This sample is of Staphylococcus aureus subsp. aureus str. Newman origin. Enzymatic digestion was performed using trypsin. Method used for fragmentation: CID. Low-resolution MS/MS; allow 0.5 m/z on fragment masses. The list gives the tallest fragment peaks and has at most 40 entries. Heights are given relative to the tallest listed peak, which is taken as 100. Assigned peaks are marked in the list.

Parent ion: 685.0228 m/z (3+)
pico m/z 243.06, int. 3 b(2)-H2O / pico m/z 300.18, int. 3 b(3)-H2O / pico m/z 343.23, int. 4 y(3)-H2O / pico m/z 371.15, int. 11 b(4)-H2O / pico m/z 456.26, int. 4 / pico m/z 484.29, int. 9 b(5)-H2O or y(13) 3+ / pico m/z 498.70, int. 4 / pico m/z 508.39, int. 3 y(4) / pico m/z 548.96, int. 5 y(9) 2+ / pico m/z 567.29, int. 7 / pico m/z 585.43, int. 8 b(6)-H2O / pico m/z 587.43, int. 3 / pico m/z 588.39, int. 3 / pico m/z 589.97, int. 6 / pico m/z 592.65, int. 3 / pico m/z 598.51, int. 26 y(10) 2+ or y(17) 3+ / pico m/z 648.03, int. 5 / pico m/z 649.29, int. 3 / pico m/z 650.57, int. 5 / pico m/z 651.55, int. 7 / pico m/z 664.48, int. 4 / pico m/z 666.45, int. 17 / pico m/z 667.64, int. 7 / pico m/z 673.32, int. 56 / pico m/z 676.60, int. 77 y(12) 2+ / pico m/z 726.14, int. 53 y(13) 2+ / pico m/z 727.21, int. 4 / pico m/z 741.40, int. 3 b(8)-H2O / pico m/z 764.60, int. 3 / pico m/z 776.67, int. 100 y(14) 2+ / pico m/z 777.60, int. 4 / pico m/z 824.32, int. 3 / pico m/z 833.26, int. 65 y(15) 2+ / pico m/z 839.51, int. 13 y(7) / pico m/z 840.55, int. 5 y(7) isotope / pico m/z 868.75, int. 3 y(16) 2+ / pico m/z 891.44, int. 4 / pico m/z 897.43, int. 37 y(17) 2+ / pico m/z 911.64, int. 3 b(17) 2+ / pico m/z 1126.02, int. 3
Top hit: EMGALTVGVVTRPFSFEGR
Confidence in the match: very strong
Mods: none; Elemental formula: C91H145N25O27S; Calculated monoisotopic mass: 2052.0462 Da; Share of listed intensity explained: 74%; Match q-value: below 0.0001; Neutral mass: 2052.047 Da